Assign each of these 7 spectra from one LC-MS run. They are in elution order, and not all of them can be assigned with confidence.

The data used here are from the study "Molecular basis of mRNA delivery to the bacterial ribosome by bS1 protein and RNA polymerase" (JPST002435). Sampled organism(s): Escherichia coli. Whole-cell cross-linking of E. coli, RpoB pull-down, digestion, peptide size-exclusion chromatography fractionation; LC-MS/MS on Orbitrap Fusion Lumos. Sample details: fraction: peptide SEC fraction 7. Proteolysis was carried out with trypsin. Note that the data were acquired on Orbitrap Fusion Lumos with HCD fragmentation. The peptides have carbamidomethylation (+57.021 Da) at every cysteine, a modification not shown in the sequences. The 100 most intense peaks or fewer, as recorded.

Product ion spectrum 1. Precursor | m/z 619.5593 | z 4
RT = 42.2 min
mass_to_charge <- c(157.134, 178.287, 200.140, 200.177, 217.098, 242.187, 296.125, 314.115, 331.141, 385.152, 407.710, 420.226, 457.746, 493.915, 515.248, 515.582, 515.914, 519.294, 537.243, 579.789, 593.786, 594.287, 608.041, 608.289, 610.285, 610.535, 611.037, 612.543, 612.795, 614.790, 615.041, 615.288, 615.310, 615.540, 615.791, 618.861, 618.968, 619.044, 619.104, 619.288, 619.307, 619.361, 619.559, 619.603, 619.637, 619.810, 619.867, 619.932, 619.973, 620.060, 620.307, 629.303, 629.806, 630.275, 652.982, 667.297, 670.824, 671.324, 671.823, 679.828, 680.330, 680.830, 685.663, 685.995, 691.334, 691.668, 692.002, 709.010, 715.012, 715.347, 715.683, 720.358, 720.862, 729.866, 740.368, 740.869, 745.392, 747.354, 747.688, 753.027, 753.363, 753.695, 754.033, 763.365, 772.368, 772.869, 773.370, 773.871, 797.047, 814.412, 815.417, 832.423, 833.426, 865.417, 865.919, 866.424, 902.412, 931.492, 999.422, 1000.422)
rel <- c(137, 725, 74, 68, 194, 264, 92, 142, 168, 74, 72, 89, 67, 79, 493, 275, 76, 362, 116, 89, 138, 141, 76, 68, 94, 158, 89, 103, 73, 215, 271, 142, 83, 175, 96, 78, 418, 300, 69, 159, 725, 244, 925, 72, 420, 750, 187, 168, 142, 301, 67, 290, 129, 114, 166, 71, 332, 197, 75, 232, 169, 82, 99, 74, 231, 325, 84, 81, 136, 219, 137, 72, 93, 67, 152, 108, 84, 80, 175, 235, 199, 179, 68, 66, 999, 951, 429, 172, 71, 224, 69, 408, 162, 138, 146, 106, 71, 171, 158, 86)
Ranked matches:
- KAGYVPESVPLEHHMFGMM[+15.9949]LGK picked at isotope +1 [35%]
- KAGYVPESVPLEHHMFGM[+15.9949]MLGK picked at isotope +1 [30%]
- KAGYVPESVPLEHHM[+15.9949]FGMMLGK picked at isotope +1 [20%]
Too few site-determining ions to place the modification firmly.
Protein's organism: Escherichia coli
Fragment annotation, taking the likeliest candidate:
200.14 b2+
407.71 b8-H2O++
420.23 b4+
515.25 y13+++
515.58 y13+++ isotope
515.91 y13+++ 2nd isotope
519.29 b5+
619.31 parent++++
619.56 parent++++ isotope
619.81 parent++++ 2nd isotope
667.30 y11++
685.66 y18+++
686.00 y18+++ isotope
740.37 y13-CH4SO++
740.87 y13-CH4SO++ isotope
745.39 b7+
763.37 y13-H2O++
772.37 y13++
772.87 y13++ isotope
773.37 y13++ 2nd isotope
773.87 y13++ 3rd isotope
814.41 b8-H2O+
815.42 b8-H2O+ isotope
832.42 b8+
833.43 b8+ isotope
865.42 y15++
865.92 y15++ isotope
866.42 y8-CH4SO+
931.49 b9+

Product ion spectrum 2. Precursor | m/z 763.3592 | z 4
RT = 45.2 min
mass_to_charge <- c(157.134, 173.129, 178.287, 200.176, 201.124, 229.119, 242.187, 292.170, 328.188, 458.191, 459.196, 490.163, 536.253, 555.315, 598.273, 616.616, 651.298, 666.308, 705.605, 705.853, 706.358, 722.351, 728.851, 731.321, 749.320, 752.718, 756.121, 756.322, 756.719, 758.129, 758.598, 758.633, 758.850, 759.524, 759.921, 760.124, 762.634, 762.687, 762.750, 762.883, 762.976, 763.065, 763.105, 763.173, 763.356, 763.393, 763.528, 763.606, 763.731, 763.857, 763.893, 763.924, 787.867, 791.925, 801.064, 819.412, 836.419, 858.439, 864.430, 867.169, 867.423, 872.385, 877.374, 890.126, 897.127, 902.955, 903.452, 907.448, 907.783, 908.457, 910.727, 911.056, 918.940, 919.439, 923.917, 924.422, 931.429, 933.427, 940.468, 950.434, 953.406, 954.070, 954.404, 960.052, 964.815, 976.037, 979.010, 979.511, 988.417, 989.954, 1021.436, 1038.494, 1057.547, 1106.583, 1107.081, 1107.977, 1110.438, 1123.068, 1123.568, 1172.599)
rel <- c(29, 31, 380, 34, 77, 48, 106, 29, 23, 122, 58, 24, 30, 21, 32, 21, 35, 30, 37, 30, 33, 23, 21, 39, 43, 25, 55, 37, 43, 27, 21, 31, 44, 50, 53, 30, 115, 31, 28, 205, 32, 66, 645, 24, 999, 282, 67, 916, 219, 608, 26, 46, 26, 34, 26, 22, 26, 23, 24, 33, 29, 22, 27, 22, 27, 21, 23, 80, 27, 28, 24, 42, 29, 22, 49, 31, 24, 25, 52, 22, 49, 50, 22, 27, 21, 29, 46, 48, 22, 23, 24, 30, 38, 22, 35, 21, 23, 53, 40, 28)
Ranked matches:
- RSSGGGAVFHDLGNTCFTFMAGKPEYDK picked at isotope +1 [90%]
Share of listed intensity explained: 48%; Protein's organism: Escherichia coli; Order taken from the database: R1-F9, H10-D11, L12-T15, C16-F19, G22-K23, P24-K28
Fragment annotation:
536.25 b11++
651.30 y5+
728.85 b15++
758.60 parent-H2O++++
758.85 parent-NH3++++
763.11 parent++++
763.36 parent++++ isotope
763.61 parent++++ 2nd isotope
763.86 parent++++ 3rd isotope
819.41 b9+
836.42 y7+
907.45 y8+
908.46 y8+ isotope
923.92 b18-H2O++
924.42 b18-H2O++ isotope
989.95 y17++
1038.49 y9+

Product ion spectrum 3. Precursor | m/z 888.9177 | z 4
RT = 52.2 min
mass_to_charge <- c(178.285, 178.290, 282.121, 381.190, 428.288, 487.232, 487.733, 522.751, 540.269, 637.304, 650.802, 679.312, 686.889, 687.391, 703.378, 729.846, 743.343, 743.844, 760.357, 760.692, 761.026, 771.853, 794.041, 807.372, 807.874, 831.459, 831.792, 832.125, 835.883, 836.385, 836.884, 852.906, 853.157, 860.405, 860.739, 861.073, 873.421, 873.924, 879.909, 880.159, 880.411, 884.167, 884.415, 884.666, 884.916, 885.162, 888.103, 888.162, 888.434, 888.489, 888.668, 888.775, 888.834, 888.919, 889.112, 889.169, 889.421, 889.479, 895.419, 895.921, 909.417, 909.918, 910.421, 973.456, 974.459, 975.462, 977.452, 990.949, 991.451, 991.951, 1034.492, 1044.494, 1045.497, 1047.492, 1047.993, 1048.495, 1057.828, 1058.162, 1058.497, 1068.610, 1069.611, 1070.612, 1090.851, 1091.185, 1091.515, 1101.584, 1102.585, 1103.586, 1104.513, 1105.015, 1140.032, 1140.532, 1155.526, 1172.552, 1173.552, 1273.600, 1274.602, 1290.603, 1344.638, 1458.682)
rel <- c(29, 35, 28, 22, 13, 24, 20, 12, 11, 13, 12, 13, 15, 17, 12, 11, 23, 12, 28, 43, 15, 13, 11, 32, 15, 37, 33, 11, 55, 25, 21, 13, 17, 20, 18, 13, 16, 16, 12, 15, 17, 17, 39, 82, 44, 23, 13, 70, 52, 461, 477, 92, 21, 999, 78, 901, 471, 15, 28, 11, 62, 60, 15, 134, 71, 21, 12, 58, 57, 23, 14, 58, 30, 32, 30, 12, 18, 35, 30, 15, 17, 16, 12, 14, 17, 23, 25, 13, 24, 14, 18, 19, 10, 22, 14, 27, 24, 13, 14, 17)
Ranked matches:
- GSHVADADRYDLGQGAGFYLNATQAPWNEHYK picked at isotope +1 [99%]
Share of listed intensity explained: 77%; Order taken from the database: G1-H3, A5-R9, Y10-L12, F18-Y19, P26-K32
Fragment annotation:
282.12 b3+
381.19 b4+
487.23 y7++
487.73 y7++ isotope
522.75 y8++
637.30 y10++
650.80 b12++
679.31 b13++
729.85 y12++
743.34 b14++
743.84 b14++ isotope
760.36 b22+++
760.69 b22+++ isotope
761.03 b22+++ 2nd isotope
771.85 b15++
794.04 b23+++
807.37 b16++
807.87 b16++ isotope
835.88 b17++
836.39 b17++ isotope
836.88 b17++ 2nd isotope
860.41 b25+++
860.74 b25+++ isotope
861.07 b25+++ 2nd isotope
884.17 parent-H2O++++
884.42 parent-NH3++++
884.67 parent-NH3++++ isotope
884.92 parent-NH3++++ 2nd isotope
885.16 parent-NH3++++ 3rd isotope
888.67 parent++++
888.92 parent++++ isotope
889.17 parent++++ 2nd isotope
889.42 parent++++ 3rd isotope
909.42 b9+
910.42 b9+ isotope
973.46 y7+
974.46 y7+ isotope
975.46 y7+ 2nd isotope
990.95 b19++
991.45 b19++ isotope
991.95 b19++ 2nd isotope
1044.49 y8+
1045.50 y8+ isotope
1047.49 b20++
1047.99 b20++ isotope
1048.50 b20++ 2nd isotope
1057.83 y28+++
1058.16 y28+++ isotope
1058.50 y28+++ 2nd isotope
1090.85 y29+++
1091.19 y29+++ isotope
1091.52 y29+++ 2nd isotope
1104.51 b21++
1105.02 b21++ isotope
1140.03 b22++
1140.53 b22++ isotope
1155.53 y9-NH3+
1172.55 y9+
1173.55 y9+ isotope
1273.60 y10+
1274.60 y10+ isotope
1344.64 y11+
1458.68 y12+

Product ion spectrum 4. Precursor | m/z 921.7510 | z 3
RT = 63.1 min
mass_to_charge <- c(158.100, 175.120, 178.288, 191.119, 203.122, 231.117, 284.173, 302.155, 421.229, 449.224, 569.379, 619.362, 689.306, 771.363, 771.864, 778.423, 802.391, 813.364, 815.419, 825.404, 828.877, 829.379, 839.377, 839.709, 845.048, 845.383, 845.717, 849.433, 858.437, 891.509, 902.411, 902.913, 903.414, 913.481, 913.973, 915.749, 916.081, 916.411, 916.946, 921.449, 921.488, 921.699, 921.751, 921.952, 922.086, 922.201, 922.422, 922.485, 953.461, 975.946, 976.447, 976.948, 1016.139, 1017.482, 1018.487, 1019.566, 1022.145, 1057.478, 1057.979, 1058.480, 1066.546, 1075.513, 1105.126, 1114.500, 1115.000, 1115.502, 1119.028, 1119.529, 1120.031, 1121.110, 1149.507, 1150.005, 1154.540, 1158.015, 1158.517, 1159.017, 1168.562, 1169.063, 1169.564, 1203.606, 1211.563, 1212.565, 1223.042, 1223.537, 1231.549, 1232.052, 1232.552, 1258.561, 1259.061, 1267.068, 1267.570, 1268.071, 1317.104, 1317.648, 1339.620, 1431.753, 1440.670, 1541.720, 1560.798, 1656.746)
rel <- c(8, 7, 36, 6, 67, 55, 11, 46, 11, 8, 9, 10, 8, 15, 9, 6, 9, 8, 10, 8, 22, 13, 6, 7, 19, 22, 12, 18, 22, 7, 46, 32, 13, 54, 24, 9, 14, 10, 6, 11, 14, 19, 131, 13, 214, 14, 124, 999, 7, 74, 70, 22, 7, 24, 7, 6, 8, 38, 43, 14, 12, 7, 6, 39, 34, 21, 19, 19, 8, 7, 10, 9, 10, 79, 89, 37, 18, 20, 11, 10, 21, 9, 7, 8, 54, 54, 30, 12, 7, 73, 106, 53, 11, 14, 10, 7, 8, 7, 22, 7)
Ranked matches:
- MVAFSNYFFDTTQGHSQIN[-17.0265]GCTVR [65%]
Fragment annotation:
175.12 y1+
203.12 a2+
231.12 b2+
302.16 b3+
421.23 a4+
449.22 b4+
689.31 y6+
771.36 y14++
771.86 y14++ isotope
802.39 y7+
813.36 b7+
828.88 y15++
829.38 y15++ isotope
845.05 y22+++
845.38 y22+++ isotope
845.72 y22+++ 2nd isotope
902.41 y16++
902.91 y16++ isotope
903.41 y16++ 2nd isotope
915.75 parent-H2O+++
916.08 parent-H2O+++ isotope
916.41 parent-H2O+++ 2nd isotope
921.75 parent+++
922.09 parent+++ isotope
922.42 parent+++ 2nd isotope
975.95 y17++
976.45 y17++ isotope
976.95 y17++ 2nd isotope
1017.48 y9+
1018.49 y9+ isotope
1057.48 y18++
1057.98 y18++ isotope
1058.48 y18++ 2nd isotope
1114.50 y19++
1115.00 y19++ isotope
1115.50 y19++ 2nd isotope
1149.51 y20-NH3++
1150.01 y20-NH3++ isotope
1154.54 y10+
1158.02 y20++
1158.52 y20++ isotope
1159.02 y20++ 2nd isotope
1211.56 y11+
1212.57 y11+ isotope
1223.04 y21-NH3++
1223.54 y21-NH3++ isotope
1231.55 y21++
1232.05 y21++ isotope
1232.55 y21++ 2nd isotope
1258.56 y22-NH3++
1259.06 y22-NH3++ isotope
1267.07 y22++
1267.57 y22++ isotope
1268.07 y22++ 2nd isotope
1339.62 y12+
1440.67 y13+
1541.72 y14+
1656.75 y15+

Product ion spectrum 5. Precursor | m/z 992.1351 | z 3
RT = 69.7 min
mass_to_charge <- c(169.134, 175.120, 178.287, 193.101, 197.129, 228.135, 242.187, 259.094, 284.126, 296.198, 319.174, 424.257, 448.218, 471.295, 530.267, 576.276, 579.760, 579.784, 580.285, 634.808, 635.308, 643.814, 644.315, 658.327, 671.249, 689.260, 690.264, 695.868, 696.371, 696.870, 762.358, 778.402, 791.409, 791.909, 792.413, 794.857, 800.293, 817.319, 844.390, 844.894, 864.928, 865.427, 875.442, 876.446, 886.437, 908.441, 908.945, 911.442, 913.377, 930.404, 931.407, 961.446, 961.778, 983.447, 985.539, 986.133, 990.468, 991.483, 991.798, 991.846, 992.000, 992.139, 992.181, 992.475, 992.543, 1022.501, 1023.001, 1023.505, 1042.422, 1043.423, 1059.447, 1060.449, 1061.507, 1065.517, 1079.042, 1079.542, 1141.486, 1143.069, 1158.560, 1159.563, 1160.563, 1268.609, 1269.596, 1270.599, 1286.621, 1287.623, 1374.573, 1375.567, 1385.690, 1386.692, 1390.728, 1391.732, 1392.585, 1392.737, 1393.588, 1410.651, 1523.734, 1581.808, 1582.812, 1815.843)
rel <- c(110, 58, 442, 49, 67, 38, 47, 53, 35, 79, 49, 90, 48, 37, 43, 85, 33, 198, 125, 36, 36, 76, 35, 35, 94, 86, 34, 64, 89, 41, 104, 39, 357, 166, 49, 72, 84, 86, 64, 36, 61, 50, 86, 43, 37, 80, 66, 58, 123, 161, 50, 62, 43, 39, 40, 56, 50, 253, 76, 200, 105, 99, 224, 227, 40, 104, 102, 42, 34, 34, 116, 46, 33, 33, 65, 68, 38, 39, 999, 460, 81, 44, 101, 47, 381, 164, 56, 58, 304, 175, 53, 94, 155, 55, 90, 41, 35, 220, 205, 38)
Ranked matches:
- EEMNNAGAIEVSM[+15.9949]PVVQPADLWQESGR picked at isotope +1 [99%]
Share of listed intensity explained: 76%; Protein's organism: Escherichia coli; Order taken from the database: M3-A6, G7-A8, P14-V15, S25-G26
Fragment annotation:
169.13 internal PV-CO
175.12 y1+
197.13 internal PV
228.14 internal VQ
259.09 b2+
284.13 internal PAD
296.20 internal PVV
319.17 y3+
424.26 internal PVVQ
448.22 y4+
576.28 y5+
579.78 y10++
580.29 y10++ isotope
634.81 y11-H2O++
635.31 y11-H2O++ isotope
643.81 y11++
644.32 y11++ isotope
671.25 b6-H2O+
689.26 b6+
690.26 b6+ isotope
762.36 y6+
791.41 y14++
791.91 y14++ isotope
792.41 y14++ 2nd isotope
800.29 b8-NH3+
817.32 b8+
864.93 y15++
865.43 y15++ isotope
875.44 y7+
876.45 y16-CH4SO++
908.44 y16++
908.95 y16++ isotope
913.38 b9-NH3+
930.40 b9+
931.41 b9+ isotope
986.13 parent-NH3+++
990.47 y8+
991.80 parent+++
992.14 parent+++ isotope
992.48 parent+++ 2nd isotope
1022.50 y18++
1023.00 y18++ isotope
1023.51 y18++ 2nd isotope
1042.42 b10-NH3+
1043.42 b10-NH3+ isotope
1059.45 b10+
1060.45 b10+ isotope
1061.51 y9+
1079.04 y19++
1079.54 y19++ isotope
1141.49 b11-NH3+
1143.07 y21++
1158.56 y10+
1159.56 y10+ isotope
1160.56 y10+ 2nd isotope
1268.61 y11-H2O+
1269.60 y11-NH3+
1270.60 y11-NH3+ isotope
1286.62 y11+
1287.62 y11+ isotope
1374.57 b13-H2O+
1375.57 b13-NH3+
1385.69 y12+
1386.69 y12+ isotope
1392.59 b13+
1393.59 b13+ isotope
1581.81 y14+
1582.81 y14+ isotope
1815.84 b17+

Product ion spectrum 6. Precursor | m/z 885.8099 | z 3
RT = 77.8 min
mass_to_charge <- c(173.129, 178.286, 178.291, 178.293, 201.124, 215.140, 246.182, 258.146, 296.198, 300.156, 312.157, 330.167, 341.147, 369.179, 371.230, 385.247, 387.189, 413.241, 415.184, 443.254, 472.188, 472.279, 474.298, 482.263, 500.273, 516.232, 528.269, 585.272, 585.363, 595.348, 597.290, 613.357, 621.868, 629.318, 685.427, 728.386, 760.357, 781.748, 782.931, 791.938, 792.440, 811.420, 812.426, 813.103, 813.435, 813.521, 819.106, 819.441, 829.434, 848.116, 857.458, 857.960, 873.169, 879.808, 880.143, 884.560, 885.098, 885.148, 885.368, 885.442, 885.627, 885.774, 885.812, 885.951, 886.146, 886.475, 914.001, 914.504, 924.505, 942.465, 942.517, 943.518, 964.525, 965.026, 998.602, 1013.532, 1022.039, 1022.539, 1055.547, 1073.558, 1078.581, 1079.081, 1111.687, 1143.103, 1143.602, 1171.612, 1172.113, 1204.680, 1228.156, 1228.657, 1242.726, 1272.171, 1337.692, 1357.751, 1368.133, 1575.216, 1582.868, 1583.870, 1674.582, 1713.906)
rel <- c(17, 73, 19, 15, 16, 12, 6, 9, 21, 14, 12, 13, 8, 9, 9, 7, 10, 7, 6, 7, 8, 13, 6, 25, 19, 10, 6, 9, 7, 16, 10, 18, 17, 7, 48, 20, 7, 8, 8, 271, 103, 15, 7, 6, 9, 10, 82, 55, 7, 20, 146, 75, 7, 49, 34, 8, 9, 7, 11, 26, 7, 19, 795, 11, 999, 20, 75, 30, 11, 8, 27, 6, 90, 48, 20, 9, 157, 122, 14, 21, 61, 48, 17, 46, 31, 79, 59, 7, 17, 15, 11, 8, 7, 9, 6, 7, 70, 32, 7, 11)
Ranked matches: none found

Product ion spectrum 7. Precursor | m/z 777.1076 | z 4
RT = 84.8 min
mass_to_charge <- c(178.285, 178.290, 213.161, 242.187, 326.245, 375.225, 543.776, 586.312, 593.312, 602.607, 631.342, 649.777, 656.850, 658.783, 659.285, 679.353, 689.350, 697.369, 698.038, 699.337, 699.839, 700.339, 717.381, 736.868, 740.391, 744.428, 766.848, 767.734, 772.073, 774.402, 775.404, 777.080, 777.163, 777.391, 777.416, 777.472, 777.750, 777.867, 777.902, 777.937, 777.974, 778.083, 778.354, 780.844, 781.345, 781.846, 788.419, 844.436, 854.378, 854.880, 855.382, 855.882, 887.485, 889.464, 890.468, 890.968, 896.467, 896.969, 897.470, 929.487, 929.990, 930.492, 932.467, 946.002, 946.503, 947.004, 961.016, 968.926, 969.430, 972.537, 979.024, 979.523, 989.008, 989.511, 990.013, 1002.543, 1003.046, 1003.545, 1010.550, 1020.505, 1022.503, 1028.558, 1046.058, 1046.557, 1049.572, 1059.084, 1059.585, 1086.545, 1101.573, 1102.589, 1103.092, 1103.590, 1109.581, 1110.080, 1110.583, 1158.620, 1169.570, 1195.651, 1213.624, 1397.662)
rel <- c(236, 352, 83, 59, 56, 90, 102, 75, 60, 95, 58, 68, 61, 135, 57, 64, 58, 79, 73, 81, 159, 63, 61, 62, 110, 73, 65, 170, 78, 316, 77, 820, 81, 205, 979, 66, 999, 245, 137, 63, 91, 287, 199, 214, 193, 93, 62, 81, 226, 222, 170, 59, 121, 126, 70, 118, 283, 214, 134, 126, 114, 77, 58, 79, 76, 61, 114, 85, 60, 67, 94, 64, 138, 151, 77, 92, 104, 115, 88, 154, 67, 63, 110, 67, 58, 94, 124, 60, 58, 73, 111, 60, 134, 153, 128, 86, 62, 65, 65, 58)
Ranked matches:
- GDIHYHDLDYSPFFPMFNCM[+15.9949]LIDLK picked at isotope +1 [90%]
Share of listed intensity explained: 15%; Protein's organism: Escherichia coli; Order taken from the database: G1-S11, P12-F13, P15-M16, N18-I22, D23-K25
Fragment annotation:
242.19 y2-H2O+
375.23 y3+
649.78 b11-H2O++
658.78 b11++
659.29 b11++ isotope
699.34 y11++
699.84 y11++ isotope
700.34 y11++ 2nd isotope
780.84 b13++
781.35 b13++ isotope
781.85 b13++ 2nd isotope
854.38 b14++
854.88 b14++ isotope
855.38 b14++ 2nd isotope
855.88 b14++ 3rd isotope
1022.50 y8+
1169.57 y9+
1397.66 y11+